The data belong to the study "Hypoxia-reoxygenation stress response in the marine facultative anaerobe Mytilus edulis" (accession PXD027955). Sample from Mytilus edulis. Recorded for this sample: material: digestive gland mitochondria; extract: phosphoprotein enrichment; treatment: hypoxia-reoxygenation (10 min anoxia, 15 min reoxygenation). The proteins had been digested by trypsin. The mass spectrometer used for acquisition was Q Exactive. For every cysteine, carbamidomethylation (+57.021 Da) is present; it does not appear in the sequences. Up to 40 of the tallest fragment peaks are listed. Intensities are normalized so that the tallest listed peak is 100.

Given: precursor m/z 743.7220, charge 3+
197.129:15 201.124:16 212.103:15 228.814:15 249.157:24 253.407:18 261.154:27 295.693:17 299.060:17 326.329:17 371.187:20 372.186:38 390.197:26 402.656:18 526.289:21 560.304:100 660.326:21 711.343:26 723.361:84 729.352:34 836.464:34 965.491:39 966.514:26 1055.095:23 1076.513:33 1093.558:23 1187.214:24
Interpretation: QFVDGLSYLLQEIYGIENK
Confidence: 0.90
Modifications: none
Chemical formula: C103H157N23O32
Theoretical neutral mass: 2228.1365 Da
Share of listed intensity explained: 62%
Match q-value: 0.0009
Protein: RING-type E3 ubiquitin transferase (MEDL_9889, A0A8S3QKB5)
Species: Mytilus edulis
Measured neutral mass: 2228.144 Da
Marked peaks:
ion	m/z
y5	560.304
y6	723.361
y8	965.491
y3-H2O	372.186
b7-H2O	729.352
y7	836.464
y9-NH3	1076.513
y2	261.154
y3	390.197
y9	1093.558
b6	660.326
internal-LS	201.124